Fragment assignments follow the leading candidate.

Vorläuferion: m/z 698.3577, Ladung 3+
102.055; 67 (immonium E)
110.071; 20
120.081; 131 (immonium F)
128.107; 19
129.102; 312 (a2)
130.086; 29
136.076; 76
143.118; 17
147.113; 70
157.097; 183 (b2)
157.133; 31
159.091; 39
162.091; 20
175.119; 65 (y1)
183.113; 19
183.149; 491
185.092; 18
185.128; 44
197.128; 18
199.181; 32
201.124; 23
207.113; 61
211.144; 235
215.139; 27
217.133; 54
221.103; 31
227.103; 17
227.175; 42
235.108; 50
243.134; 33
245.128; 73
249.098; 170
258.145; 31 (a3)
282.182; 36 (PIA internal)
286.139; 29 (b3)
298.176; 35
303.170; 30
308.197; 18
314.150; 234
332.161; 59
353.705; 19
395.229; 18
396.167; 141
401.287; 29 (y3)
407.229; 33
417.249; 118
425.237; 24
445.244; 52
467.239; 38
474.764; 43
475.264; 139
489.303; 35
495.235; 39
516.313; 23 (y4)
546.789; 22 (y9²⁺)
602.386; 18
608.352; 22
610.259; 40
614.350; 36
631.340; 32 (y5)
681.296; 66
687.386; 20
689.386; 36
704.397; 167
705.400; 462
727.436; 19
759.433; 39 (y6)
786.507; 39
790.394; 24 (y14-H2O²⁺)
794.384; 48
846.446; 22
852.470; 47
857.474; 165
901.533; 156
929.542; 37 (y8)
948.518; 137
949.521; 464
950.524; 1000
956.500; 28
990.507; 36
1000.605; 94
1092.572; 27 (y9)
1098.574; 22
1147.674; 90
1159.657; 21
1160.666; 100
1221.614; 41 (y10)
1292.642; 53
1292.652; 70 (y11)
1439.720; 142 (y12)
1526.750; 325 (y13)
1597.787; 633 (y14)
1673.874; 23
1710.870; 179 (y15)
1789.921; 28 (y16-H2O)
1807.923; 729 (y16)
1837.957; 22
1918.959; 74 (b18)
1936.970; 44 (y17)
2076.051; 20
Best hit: GVEPIASFAEM[Dioxidation]GIKDDLLR
Probability correct: 90%
Mods: dioxidation on M11
Theoretical neutral mass: 2092.0511 Da
Share of listed intensity explained: 35%
From protein: RNA helicase (LOC107770285, A0A1S3XYU0)
Protein positions: 31-49
Residues the ladder does not order: G1-V2, G12-I13

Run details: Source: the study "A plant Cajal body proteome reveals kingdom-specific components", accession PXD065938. The sample originates from Nicotiana benthamiana. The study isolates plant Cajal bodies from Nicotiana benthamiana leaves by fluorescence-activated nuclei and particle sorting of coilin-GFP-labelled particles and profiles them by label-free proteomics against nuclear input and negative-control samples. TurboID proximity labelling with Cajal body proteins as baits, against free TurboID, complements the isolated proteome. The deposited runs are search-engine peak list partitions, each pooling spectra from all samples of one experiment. Conditions of this sample: material: leaf nuclear fractions and isolated Cajal bodies; extract: fluorescence-activated sorted nuclei and particles, crosslink reversed; method: label-free, Orbitrap Exploris 480, top20 HCD; pooled peak list. The sample was digested using trypsin. Fragment peaks have been charge-reduced to 1+ wherever their charge could be determined.